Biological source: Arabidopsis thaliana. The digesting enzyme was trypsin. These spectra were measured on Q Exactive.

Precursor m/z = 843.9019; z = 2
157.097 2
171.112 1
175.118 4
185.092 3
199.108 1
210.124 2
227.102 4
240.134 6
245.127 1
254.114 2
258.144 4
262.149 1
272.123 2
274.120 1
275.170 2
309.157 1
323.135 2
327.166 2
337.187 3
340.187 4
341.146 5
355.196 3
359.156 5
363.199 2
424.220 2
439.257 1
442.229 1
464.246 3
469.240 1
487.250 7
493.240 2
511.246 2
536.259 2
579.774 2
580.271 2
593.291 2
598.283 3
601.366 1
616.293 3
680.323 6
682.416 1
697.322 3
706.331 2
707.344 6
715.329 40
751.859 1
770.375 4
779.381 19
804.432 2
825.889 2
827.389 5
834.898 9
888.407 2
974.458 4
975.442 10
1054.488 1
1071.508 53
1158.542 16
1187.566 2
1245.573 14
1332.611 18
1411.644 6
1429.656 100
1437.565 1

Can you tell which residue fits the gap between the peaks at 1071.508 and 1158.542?
The residue matching the gap of 87.034 is serine (S), residue mass 87.032.

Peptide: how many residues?
Number of residues: 15.

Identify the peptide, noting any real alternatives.
1. [+42.0106]-SKPSSSPFFSETTSR: 98%

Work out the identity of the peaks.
{"175.12": "y(1)", "262.15": "y(2)", "363.20": "y(3)", "464.25": "y(4)", "593.29": "y(5)", "680.32": "y(6)", "827.39": "y(7)", "974.46": "y(8)", "1071.51": "y(9)", "536.26": "y(9)^2", "1158.54": "y(10)", "579.77": "y(10)^2", "1245.57": "y(11)", "1332.61": "y(12)", "1429.66": "y(13)", "715.33": "y(13)^2", "779.38": "y(14)^2", "258.14": "b(2)", "355.20": "b(3)", "442.23": "b(4)", "616.29": "b(6)", "245.13": "y(2)-17", "1054.49": "y(9)-17", "1411.64": "y(13)-18", "706.33": "y(13)-18^2", "770.38": "y(14)-18^2", "240.13": "b(2)-18", "337.19": "b(3)-18", "424.22": "b(4)-18", "511.25": "b(5)-18", "598.28": "b(6)-18", "834.90": "prec-18^2", "157.10": "int(PS-28)", "185.09": "int(PS)", "254.11": "int(PSS-18)", "272.12": "int(PSS)", "359.16": "int(PSSS)"}